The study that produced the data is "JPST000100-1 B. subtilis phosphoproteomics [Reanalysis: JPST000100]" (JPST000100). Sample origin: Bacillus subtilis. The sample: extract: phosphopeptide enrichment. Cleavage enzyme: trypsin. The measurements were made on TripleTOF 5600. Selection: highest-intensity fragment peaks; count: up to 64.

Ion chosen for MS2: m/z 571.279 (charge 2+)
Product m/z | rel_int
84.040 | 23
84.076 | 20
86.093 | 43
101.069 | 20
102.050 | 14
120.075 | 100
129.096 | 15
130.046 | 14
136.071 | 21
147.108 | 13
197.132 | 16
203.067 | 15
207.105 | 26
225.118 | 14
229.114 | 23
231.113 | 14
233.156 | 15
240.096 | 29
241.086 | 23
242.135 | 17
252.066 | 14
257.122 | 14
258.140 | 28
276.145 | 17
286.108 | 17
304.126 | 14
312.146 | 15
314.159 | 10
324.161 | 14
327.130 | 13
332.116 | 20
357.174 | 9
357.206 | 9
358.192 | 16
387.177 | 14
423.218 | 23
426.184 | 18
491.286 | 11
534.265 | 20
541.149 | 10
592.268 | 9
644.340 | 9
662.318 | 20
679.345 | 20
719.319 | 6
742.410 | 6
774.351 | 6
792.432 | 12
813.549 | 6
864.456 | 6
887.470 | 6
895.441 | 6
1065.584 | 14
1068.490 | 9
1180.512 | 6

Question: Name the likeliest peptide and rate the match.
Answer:
#1 DSFLQQFEK (confident)

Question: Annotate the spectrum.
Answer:
203.067: b2
258.140: y2-H2O
276.145: y4²⁺
423.218: y3
534.265: y4-NH3
662.318: y5-NH3
679.345: y5
792.432: y6

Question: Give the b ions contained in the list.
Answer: b2.

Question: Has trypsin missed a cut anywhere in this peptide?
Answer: Missed cleavages: none.

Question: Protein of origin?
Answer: Aminodeoxychorismate synthase component 1 (pabB, P28820), residues 16 to 24.